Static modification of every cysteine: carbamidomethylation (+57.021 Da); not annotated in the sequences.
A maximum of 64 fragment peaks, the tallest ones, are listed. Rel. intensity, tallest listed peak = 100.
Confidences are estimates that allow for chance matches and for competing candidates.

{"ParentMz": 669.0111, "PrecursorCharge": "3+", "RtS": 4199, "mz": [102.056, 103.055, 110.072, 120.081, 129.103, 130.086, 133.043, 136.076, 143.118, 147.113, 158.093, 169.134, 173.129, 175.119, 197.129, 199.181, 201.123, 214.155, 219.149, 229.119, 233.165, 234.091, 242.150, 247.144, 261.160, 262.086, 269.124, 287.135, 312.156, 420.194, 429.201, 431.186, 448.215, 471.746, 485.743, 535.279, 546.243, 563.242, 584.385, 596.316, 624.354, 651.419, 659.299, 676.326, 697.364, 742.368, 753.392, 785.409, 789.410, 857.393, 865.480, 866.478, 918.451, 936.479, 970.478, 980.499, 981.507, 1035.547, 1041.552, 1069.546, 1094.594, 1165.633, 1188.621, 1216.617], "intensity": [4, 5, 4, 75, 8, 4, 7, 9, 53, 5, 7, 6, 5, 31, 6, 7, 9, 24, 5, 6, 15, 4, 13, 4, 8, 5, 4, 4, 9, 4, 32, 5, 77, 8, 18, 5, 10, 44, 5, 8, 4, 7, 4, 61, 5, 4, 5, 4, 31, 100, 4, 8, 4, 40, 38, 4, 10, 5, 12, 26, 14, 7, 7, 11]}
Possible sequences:
- CTQRPVDIVFLLDGSER (99%)
Mods: only the fixed ones
Calculated mass: 2004.0099 Da
Explained intensity: 76%
Backbone bonds with an ion: 11 of 16
Taxon: Homo sapiens
Precursor neutral mass: 2004.011 Da
Fragment annotation: 102.056 = imm E, 120.081 = imm F, 133.043 = a1, 158.093 = y1-NH3, 169.134 = int. PV-CO, 175.119 = y1, 197.129 = int. PV, 201.123 = int. DI-CO, 219.149 = int. VF-CO, 229.119 = int. DI, 233.165 = int. FL-CO, 234.091 = a2, 247.144 = int. VF, 261.160 = int. FL, 262.086 = b2, 287.135 = y2-NH3, 312.156 = int. PVD, 420.194 = b7-H2O^2, 429.201 = b7^2, 431.186 = y4-NH3, 448.215 = y4, 485.743 = b8^2, 535.279 = b9^2, 546.243 = b4, 563.242 = y5, 659.299 = y6-NH3, 676.326 = y6, 742.368 = b6, 789.410 = y7, 857.393 = b7, 936.479 = y8, 970.478 = b8, 1035.547 = y9, 1041.552 = a9, 1069.546 = b9, 1188.621 = a10, 1216.617 = b10

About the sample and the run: The analysed material came from Homo sapiens. Proteome profiling of primary human endothelial cells and fibroblasts activated with interleukin 1-beta, fractionated into secreted, cytoplasmic and nuclear proteins, to define cell type-specific inflammatory signatures. This dataset holds the secreted proteins (supernatant) of stimulated dermal fibroblasts, three biological replicates each injected twice. Recorded for this sample: material: cell culture supernatant; extract: secreted protein fraction; treatment: interleukin 1-beta; method: data-dependent LC-MS/MS, Q Exactive, label-free. The technique used to fragment the peptides was HCD.